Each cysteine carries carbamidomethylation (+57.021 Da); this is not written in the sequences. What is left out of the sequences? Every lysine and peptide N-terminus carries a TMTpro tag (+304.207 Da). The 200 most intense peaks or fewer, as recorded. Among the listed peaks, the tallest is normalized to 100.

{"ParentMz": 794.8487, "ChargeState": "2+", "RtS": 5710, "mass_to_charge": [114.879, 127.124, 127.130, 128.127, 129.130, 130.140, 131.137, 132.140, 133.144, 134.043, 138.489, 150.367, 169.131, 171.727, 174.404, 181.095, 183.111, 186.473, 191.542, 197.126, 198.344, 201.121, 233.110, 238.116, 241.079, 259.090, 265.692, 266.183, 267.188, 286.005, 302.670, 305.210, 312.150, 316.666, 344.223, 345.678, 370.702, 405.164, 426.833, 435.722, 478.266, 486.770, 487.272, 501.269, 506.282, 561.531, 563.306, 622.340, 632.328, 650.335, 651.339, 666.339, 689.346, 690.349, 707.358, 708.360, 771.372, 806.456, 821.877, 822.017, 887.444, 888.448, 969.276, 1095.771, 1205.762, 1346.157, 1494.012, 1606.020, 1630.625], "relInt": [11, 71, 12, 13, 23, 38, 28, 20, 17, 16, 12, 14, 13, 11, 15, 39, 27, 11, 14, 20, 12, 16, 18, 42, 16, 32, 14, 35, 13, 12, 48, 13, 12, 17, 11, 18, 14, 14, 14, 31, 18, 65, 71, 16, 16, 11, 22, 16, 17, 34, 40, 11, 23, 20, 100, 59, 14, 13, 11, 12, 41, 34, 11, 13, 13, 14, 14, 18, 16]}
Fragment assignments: y2 +VD = 233.11, b3 +GGS = 506.28, b4 +G = 563.31, b5 +S = 650.34, b6 +G = 707.36, b5-H2O = 632.33, b6-H2O = 689.35, b8-H3PO4 = 887.44, a5 = 622.34, tag ion = 305.21, reporter ion = 127.12, reporter ion = 127.13, reporter ion = 128.13, reporter ion = 129.13, reporter ion = 130.14, reporter ion = 131.14, reporter ion = 132.14, reporter ion = 133.14, b6-H2O+i = 690.35, b6+i = 708.36, b8-H3PO4+i = 888.45
Peptide candidates:
* GGSGSGPT[Phospho]IEEVD [confident, 99%]
Elemental formula: C56[13C]7H103N14[15N]2O29P
Calculated mass: 1587.6990 Da
Intensity explained: 40%
Bonds covered: 5 of 12
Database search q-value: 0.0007
Species: Homo sapiens

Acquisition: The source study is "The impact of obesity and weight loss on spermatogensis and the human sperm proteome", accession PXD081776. The sample under study is from Homo sapiens. The sample was digested using trypsin. Fragmentation: HCD; instrument: Q Exactive.